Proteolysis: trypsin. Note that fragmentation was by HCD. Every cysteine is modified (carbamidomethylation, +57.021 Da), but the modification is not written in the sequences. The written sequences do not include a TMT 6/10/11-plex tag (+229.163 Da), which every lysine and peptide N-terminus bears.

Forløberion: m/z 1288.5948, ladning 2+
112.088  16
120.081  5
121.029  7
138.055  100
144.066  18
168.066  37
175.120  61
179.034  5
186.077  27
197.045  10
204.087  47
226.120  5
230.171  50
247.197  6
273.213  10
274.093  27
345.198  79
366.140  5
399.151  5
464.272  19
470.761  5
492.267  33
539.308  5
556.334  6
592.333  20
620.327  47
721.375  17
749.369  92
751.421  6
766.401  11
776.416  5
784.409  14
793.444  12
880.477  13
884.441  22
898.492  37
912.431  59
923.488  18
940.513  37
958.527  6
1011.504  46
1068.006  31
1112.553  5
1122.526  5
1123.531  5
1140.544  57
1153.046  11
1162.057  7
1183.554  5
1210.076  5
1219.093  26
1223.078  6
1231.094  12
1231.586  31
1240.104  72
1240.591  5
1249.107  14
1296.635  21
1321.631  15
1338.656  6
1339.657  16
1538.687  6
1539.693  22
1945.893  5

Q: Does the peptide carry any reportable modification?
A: Yes. To be listed: phosphorylation on S15.

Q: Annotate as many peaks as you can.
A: 175.120 y1+; 556.334 y4+; 345.198 b1+; 492.267 b2+; 620.327 b3+; 749.369 b4+; 912.431 b5+; 1011.504 b6+; 1140.544 b7+; 1538.687 b11+; 539.308 y4-NH3+; 793.444 y7-H3PO4+; 940.513 y8-H3PO4+; 1338.656 y12-H3PO4+; 1122.526 b7-H2O+; 464.272 a2+; 592.333 a3+; 721.375 a4+; 884.441 a5+; 1112.553 a7+; 226.120 PQ internal; 399.151 PGED internal; 112.088 immonium R-NH3; 120.081 immonium F; 230.171 whole tag; 1123.531 b7-H2O+ 13C

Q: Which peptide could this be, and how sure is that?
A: DFQEYVEPGEDFPAS(ph)PQRR
Est. probability: 0.99

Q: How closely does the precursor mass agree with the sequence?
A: Referenced to the computed m/z of 1288.5864, the error is +6.5 ppm.

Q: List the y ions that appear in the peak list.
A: y1 and y4.